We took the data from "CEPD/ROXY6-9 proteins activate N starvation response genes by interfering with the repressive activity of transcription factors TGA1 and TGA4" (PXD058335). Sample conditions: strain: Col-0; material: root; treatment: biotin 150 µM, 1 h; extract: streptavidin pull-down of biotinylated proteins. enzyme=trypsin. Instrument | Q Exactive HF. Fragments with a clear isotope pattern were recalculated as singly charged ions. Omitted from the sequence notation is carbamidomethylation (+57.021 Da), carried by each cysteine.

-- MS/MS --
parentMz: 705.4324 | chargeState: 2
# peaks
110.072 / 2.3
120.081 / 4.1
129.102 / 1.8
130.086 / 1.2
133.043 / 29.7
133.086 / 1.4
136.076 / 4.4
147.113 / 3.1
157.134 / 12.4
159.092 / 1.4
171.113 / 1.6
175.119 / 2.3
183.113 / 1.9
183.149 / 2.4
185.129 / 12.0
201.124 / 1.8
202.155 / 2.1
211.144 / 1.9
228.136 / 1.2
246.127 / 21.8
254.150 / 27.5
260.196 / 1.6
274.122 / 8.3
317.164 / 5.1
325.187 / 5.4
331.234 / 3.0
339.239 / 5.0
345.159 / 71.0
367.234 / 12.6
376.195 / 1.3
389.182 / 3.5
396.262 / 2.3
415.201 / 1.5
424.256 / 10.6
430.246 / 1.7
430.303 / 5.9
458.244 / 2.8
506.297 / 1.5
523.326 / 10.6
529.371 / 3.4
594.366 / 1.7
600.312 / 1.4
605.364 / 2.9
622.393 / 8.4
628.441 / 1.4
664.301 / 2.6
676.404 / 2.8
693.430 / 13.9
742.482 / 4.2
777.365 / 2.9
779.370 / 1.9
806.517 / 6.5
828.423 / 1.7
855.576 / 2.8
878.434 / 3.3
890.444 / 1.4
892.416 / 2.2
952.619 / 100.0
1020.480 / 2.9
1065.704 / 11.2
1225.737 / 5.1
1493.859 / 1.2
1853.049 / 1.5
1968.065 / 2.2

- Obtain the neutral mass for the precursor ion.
  The m/z less the proton mass (1.00728), all multiplied by 2, is 1408.850 Da.

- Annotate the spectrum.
  129.102 y1-H2O, 130.086 y1-NH3, 133.043 imm C(cam), 147.113 y1, 157.134 a2, 171.113 internal-VA, 183.149 internal-IP-CO, 185.129 b2, 211.144 internal-IP, 228.136 internal-LN, 246.127 internal-LC-CO, 260.196 y2, 274.122 internal-LC, 317.164 a3, 325.187 internal-PLN, 331.234 y3, 345.159 b3, 424.256 internal-PLNV, 430.246 a4, 430.303 y4, 458.244 b4, 523.326 internal-PLNVV, 529.371 y5, 622.393 internal-PLNVVV, 628.441 y6, 742.482 y7, 952.619 y9, 1065.704 y10, 1225.737 y11

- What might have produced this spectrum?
  1. ALCIPLNVVVAIK 0.99

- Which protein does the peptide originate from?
  Protein kinase domain-containing protein (At5g14720, A0A384KAM9), residues 33 to 45; number of other genes with the same peptide: 2.

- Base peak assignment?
  m/z 952.619 represents y9, namely the last 9 residues (PLNVVVAIK), charge 1+.